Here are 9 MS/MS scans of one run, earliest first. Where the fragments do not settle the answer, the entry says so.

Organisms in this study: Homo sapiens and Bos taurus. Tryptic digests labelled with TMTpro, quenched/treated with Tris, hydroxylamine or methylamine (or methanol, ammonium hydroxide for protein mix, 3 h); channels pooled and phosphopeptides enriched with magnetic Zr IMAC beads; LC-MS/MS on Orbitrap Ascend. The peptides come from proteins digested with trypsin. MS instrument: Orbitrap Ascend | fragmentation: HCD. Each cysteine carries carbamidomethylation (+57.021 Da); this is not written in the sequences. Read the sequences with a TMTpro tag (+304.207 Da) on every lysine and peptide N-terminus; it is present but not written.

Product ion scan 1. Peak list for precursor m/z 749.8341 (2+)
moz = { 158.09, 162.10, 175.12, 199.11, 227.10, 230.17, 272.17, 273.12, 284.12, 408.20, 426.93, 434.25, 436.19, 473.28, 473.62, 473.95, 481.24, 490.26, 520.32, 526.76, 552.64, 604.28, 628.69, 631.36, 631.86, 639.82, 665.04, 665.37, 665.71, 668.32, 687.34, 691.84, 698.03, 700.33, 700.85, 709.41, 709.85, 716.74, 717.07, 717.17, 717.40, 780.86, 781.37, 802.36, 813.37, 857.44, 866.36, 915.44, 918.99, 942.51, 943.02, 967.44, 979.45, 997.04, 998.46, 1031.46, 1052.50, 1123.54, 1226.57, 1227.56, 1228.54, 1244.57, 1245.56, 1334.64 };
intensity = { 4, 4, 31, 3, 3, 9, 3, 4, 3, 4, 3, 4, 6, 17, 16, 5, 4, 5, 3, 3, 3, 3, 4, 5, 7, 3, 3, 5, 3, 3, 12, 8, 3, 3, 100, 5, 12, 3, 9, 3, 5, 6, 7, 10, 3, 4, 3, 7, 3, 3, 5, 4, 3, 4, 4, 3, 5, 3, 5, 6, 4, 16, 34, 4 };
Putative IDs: {"EYGS(+79.97)TSSIDR": 0.45, "EYGSTS(+79.97)SIDR": 0.30, "EYGST(+79.97)SSIDR": 0.15}
Too few site-determining ions to place the modification firmly.
Peak labels (best match):
y1	175.12
y4	490.26
b1	434.25
y1-NH3	158.09
y2-NH3	273.12
y9-H3PO4	967.44
b7-H3PO4	998.46
b9-H3PO4	1226.57
prec-H3PO4++	700.85

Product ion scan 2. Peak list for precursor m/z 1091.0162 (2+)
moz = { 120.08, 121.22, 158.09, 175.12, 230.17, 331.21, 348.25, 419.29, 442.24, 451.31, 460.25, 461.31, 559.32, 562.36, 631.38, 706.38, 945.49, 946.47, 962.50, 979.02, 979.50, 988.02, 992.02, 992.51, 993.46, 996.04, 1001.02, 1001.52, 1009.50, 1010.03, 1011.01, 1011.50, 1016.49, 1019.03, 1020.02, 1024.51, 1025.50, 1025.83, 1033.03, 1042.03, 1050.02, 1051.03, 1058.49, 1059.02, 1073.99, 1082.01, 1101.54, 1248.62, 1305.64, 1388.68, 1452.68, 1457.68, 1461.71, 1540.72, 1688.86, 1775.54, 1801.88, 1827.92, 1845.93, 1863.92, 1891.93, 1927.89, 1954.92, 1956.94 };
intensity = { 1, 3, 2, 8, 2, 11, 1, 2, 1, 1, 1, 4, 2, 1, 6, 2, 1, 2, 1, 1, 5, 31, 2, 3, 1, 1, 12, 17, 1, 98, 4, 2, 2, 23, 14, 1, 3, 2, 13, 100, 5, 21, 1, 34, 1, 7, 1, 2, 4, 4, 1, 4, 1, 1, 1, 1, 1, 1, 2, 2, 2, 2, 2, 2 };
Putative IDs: {"RTS(+79.97)M(+15.99)GGTQQQFVEGVR": 0.98}
PTMs: phosphorylation on S3 and oxidation on M4
Elemental formula: C81[13C]7H147N26[15N]2O32PS
Intensity explained: 39%
Residues the ladder does not order: G6-Q8, G14-V15
Peak labels:
y1	175.12
y3	331.21
y4	460.25
y5	559.32
y6	706.38
y8	962.50
y11	1248.62
y12	1305.64
y13	1452.68
b1	461.31
b2	562.36
y1-NH3	158.09
y4-H2O	442.24
y13-CH4SO	1388.68
b3-H3PO4	631.38
prec-H3PO4++	1042.03
prec-CH4SO++	1059.02
prec-H2O++	1082.01
F immonium	120.08

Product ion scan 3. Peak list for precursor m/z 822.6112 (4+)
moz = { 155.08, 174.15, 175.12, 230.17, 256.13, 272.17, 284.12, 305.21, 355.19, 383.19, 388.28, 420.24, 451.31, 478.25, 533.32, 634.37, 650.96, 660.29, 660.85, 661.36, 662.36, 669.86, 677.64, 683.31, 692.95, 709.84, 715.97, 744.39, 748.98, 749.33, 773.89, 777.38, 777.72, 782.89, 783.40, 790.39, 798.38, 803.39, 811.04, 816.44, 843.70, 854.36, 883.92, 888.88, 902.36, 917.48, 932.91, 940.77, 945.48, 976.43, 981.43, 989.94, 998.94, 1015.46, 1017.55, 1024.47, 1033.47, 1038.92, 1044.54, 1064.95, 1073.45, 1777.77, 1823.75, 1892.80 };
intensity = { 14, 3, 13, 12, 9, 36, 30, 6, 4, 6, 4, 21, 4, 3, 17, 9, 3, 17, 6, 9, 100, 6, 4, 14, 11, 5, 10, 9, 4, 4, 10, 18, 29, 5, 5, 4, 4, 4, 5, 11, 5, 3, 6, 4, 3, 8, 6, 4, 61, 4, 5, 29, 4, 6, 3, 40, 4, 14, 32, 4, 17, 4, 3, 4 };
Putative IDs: {"DLEPGEVPS(+79.97)DSDEDGEHKSHS(+79.97)PR": 0.95}
PTMs: phosphorylation on S9 and phosphorylation on S21
Elemental formula: C118[13C]14H207N33[15N]4O56P2
Intensity explained: 55%
Species: Homo sapiens
Residues the ladder does not order: P4-G5, P8-D10, D12-D14, G15-S21
Peak labels:
y1	175.12
y2	272.17
y9++	709.84
y12	1777.77
y13++	932.91
b1	420.24
b2	533.32
b3	662.36
b5	816.44
b6	945.48
b7	1044.54
y4-H3PO4	478.25
y9-H3PO4++	660.85
y11-H3PO4++	782.89
y13-H3PO4++	883.92
y16-H3PO4++	1073.45
a3	634.37
a6	917.48
internal-PG	155.08
internal-EPG	284.12
internal-PGEV	383.19
cleaved tag	305.21

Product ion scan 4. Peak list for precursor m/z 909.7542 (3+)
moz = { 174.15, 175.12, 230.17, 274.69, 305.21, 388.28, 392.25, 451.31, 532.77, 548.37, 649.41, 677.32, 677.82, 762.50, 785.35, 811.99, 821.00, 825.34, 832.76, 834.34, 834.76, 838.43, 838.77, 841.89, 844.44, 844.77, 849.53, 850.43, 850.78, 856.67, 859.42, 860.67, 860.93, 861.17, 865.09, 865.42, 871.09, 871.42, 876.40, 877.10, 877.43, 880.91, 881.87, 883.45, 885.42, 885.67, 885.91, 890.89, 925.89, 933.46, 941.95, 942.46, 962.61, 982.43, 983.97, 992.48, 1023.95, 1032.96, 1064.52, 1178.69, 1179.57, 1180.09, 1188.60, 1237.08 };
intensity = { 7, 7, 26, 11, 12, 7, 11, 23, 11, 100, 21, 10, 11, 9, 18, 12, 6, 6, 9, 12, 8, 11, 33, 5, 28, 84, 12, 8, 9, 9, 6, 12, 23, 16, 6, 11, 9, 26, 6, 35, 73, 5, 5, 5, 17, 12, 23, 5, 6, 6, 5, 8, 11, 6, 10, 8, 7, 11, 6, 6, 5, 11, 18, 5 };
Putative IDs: {"SYSRQSS(+79.97)S(+79.97)SDTDLSLTPK": 0.05, "SYSRQSS(+79.97)SS(+79.97)DTDLSLTPK": 0.05, "SYSRQSSS(+79.97)S(+79.97)DTDLSLTPK": 0.05, "SYS(+79.97)RQSS(+79.97)SSDTDLSLTPK": 0.05}
Too few site-determining ions to place the modification firmly.
Peak labels (best match):
y1	451.31
y2	548.37
y2++	274.69
y3	649.41
y4	762.50
y5	849.53
y6	962.61
y8	1178.69
b1	392.25
b12-H3PO4++	834.34
b13-H3PO4++	890.89
prec-H3PO4+++	877.10
cleaved tag	305.21
prec-H3PO4+++ isotope	877.43

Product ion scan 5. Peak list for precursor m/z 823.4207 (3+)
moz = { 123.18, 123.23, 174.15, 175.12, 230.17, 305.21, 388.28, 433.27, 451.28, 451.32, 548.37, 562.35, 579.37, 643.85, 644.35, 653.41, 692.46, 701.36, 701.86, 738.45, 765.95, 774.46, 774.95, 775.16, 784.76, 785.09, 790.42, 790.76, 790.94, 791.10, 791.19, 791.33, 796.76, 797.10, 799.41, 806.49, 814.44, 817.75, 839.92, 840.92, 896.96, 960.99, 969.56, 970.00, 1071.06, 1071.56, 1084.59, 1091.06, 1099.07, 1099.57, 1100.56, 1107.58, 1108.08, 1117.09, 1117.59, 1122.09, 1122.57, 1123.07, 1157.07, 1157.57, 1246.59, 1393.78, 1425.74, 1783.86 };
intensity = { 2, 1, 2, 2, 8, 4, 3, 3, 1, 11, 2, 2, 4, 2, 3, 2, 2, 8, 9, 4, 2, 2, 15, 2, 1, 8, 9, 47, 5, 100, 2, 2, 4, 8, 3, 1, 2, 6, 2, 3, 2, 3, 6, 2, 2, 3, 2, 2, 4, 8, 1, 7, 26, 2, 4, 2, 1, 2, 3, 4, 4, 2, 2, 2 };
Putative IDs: {"QLEDGRTLS(+79.97)DYNIQK": 0.75, "QLEDGRT(+79.97)LSDYNIQK": 0.20}
Too few site-determining ions to place the modification firmly.
Peak labels (best match):
y1	451.32
y2	579.37
y3	692.46
y4	806.49
y5	969.56
y6	1084.59
y11++	839.92
b1	433.27
b4	790.42
y2-NH3	562.35
y11-H3PO4++	790.94
b9-H3PO4++	643.85
b10-H3PO4++	701.36
prec-H3PO4+++	790.76
prec-NH3+++	817.75
cleaved tag	305.21
b9-H3PO4++ isotope	644.35
b10-H3PO4++ isotope	701.86
prec-H3PO4+++ isotope	791.10

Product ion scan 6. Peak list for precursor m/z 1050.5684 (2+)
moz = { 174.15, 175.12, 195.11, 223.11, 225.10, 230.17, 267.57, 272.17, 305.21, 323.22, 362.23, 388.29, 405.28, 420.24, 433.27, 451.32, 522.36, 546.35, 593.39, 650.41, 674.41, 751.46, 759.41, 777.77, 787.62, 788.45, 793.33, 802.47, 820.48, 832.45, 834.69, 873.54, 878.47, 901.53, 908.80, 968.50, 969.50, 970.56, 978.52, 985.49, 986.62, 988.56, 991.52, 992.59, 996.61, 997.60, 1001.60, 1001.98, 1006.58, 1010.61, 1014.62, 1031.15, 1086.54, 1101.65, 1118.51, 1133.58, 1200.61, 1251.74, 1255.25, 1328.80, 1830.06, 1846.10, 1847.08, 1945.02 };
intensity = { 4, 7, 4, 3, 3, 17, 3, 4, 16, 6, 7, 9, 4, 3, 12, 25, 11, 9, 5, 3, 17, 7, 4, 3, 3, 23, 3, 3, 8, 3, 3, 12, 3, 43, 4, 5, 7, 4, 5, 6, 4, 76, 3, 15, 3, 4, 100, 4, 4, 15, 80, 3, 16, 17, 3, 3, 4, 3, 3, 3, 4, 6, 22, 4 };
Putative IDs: {"GALQNIIPAS(+79.97)TGAAK": 0.90}
PTMs: phosphorylation on S10
Elemental formula: C77[13C]14H157N20[15N]4O29P
Intensity explained: 70%
Species: Homo sapiens
Residues the ladder does not order: P8-S10
Peak labels:
y1	451.32
y2	522.36
y3	593.39
y4	650.41
y5	751.46
y8	1086.54
b1	362.23
b2	433.27
b3	546.35
b4	674.41
b5	788.45
b6	901.53
b7	1014.62
y6-H3PO4	820.48
y8-H3PO4	988.56
y9-H3PO4	1101.65
b7-H2O	996.61
b7-NH3	997.60
a2	405.28
a6	873.54
a7	986.62
prec-H3PO4++	1001.60
cleaved tag	305.21

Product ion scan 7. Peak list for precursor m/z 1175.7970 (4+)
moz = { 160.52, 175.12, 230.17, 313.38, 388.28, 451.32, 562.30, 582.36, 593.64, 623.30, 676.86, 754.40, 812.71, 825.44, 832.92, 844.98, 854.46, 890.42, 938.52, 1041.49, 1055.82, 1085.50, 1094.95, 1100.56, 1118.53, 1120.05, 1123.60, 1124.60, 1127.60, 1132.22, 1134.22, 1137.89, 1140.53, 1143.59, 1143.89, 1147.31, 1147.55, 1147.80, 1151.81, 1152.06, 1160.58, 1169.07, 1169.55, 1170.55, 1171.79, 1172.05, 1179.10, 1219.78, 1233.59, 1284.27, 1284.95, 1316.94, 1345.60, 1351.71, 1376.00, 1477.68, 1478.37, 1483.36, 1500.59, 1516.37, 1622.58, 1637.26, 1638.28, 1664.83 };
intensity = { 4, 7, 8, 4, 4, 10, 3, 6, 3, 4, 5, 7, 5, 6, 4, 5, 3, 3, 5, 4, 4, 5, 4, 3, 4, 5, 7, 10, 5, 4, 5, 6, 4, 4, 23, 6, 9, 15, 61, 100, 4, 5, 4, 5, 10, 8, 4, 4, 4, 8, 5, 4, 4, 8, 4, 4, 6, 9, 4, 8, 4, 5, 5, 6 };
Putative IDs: {"REFITGDVEPTDAESEWHS(+79.97)ENEEEEKLAGDMK": 0.50, "REFITGDVEPTDAES(+79.97)EWHSENEEEEKLAGDMK": 0.40}
Too few site-determining ions to place the modification firmly.
Species: Homo sapiens
Peak labels (best match):
y1	451.32
y2	582.36
y4	754.40
y5	825.44
y6	938.52
b7	1123.60
b7++	562.30
b9	1351.71
b12	1664.83
b12++	832.92
y14-NH3++	1140.53

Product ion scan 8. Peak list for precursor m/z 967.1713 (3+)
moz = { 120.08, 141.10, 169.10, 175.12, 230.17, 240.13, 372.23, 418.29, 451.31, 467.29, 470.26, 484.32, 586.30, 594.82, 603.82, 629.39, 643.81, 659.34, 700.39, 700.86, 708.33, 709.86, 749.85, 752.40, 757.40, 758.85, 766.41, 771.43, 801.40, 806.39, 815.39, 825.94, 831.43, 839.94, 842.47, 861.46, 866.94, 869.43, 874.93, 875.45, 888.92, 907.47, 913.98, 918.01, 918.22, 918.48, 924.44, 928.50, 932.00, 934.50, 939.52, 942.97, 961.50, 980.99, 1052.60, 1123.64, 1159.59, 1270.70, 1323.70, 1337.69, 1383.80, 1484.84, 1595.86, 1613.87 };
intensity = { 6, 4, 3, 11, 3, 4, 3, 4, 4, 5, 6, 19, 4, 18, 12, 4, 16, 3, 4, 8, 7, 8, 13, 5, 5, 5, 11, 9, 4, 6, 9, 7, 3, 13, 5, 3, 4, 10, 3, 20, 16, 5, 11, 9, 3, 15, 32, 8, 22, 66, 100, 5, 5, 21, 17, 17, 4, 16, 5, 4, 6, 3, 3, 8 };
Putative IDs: {"RRGS(+79.97)SGSVDETLFALPAASEPVIR": 0.60, "RRGSSGS(+79.97)VDETLFALPAASEPVIR": 0.25, "RRGSS(+79.97)GSVDETLFALPAASEPVIR": 0.15}
Too few site-determining ions to place the modification firmly.
Species: Homo sapiens
Peak labels (best match):
y1	175.12
y4	484.32
y6	700.39
y7	771.43
y8	842.47
y9	939.52
y9++	470.26
y10	1052.60
y11	1123.64
y12	1270.70
y13	1383.80
y14	1484.84
y15	1613.87
b9++	643.81
b10++	708.33
b11++	758.85
b12++	815.39
b13++	888.92
b14++	924.44
b15++	980.99
y4-NH3	467.29
y15-H2O	1595.86
b4-H3PO4++	372.23
b9-H3PO4++	594.82
b10-H3PO4++	659.34
b11-H3PO4++	709.86
b11-H2O++	749.85
b12-H3PO4++	766.41
b12-H2O++	806.39
b13-H3PO4++	839.94
b14-H3PO4++	875.45
b15-H3PO4++	932.00
b20-H3PO4++	1159.59
prec-H3PO4+++	934.50
internal-PA-CO	141.10
internal-PA	169.10
internal-PAA	240.13
F immonium	120.08

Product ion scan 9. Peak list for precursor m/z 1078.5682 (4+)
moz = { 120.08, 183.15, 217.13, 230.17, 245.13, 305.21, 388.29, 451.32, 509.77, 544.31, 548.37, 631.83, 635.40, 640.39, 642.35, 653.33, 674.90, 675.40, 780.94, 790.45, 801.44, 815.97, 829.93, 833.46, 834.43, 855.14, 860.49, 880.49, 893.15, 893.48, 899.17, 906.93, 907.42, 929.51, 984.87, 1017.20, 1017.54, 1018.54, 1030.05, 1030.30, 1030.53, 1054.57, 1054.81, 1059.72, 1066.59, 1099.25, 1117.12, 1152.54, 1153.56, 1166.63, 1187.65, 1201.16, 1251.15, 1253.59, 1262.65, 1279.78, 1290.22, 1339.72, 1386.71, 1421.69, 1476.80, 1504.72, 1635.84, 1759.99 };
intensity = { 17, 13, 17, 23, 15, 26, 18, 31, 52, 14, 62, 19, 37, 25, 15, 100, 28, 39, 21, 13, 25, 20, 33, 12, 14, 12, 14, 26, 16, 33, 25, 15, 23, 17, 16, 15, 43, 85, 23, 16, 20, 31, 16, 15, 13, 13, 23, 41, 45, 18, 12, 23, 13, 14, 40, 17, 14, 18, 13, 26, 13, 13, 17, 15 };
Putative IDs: {"SINKLDS(+79.97)PDPFKLNDPFQPFPGNDSPK": 0.90}
PTMs: phosphorylation on S7
Elemental formula: C169[13C]28H305N38[15N]8O58P
Intensity explained: 42%
Species: Homo sapiens
Residues the ladder does not order: S1-D6, S7-D9, P10-D15, P16-Q18, P19-F20, P21-D24
Peak labels:
y1	451.32
y2	548.37
y3	635.40
y7	1018.54
y7++	509.77
y9	1262.65
y9++	631.83
b6	1279.78
b6++	640.39
b9++	829.93
b15+++	893.15
b18+++	1017.20
b7-H3PO4++	674.90
b9-H3PO4++	780.94
b15-H3PO4++	1290.22
F immonium	120.08
cleaved tag	305.21
b7-H3PO4++ isotope	675.40
b15+++ isotope	893.48
b18+++ isotope	1017.54